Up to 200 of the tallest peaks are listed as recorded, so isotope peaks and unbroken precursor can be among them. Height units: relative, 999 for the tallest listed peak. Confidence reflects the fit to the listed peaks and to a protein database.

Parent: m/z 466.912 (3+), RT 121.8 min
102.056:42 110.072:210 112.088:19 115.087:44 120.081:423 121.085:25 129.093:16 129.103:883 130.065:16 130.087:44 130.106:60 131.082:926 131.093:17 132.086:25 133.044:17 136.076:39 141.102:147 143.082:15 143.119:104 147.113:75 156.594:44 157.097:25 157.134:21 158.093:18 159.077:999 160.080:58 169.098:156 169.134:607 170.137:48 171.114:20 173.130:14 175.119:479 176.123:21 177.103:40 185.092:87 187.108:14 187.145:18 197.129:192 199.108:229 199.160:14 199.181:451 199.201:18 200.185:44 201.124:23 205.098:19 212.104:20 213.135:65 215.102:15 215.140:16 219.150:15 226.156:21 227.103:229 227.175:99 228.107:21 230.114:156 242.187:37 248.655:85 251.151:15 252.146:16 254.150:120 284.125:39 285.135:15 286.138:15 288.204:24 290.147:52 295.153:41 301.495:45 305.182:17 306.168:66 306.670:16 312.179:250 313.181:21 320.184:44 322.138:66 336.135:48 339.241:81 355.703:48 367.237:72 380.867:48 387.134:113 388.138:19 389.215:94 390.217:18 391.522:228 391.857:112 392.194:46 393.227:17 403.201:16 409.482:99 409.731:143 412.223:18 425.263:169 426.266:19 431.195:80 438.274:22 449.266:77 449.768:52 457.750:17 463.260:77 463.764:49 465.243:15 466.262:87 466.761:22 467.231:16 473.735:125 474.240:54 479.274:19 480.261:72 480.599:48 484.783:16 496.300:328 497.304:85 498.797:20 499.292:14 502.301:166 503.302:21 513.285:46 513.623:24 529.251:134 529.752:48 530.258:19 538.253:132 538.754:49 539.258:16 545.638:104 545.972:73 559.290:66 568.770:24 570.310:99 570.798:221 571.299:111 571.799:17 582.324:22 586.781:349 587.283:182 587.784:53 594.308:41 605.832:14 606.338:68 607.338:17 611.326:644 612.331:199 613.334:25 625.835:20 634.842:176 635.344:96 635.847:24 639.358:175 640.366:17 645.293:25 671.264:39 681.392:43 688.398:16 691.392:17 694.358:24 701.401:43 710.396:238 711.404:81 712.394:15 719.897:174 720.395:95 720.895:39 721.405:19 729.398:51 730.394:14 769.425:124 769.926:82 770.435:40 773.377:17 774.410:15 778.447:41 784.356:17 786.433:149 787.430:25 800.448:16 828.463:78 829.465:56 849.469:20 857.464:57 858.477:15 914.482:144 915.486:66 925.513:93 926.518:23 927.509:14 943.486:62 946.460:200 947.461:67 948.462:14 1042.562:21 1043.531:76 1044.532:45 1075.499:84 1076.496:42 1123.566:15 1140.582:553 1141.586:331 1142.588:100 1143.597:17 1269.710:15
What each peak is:
- 102.056: E immonium
- 110.072: H immonium
- 112.088: R-NH3 immonium
- 120.081: F immonium
- 121.085: F immonium isotope
- 133.044: C(cam) immonium
- 158.093: y1-NH3
- 175.119: y1
- 176.123: y1 isotope
- 199.181: a2
- 200.185: a2 isotope
- 227.175: b2
- 290.147: y2
- 320.184: y5++
- 387.134: int PEC(+57.02)
- 388.138: int PEC(+57.02) isotope
- 389.215: y3
- 390.217: y3 isotope
- 391.522: y9+++
- 391.857: y9+++ isotope
- 392.194: y9+++ 2nd isotope
- 473.735: y7++
- 474.240: y7++ isotope
- 502.301: y4
- 503.302: y4 isotope
- 529.251: y8-H2O++
- 529.752: y8-H2O++ isotope
- 530.258: y8-H2O++ 2nd isotope
- 538.253: y8++
- 538.754: y8++ isotope
- 539.258: y8++ 2nd isotope
- 586.781: y9++
- 587.283: y9++ isotope
- 587.784: y9++ 2nd isotope
- 639.358: y5
- 640.366: y5 isotope
- 671.264: int PEC(+57.02)FH
- 786.433: y6
- 787.430: y6 isotope
- 946.460: y7
- 947.461: y7 isotope
- 948.462: y7 2nd isotope
- 1075.499: y8
- 1076.496: y8 isotope
Potential peptides:
* LLPEC(+57.02)FHLVDR, 0.99
Molecular formula: C63H99N17O17S; Monoisotopic mass: 1397.7126 Da; Share of listed intensity explained: 26%; Bonds covered: 9 of 10; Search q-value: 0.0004; Protein's organism: Gallus gallus; Measured neutral mass: 1397.714 Da; Order taken from the database: none

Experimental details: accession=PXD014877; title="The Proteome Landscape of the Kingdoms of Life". Conditions of this sample: organism: Gallus gallus; fraction: high-pH fraction 7. The sample was digested using trypsin. The measurements used Q Exactive as the mass spectrometer and HCD for fragmentation.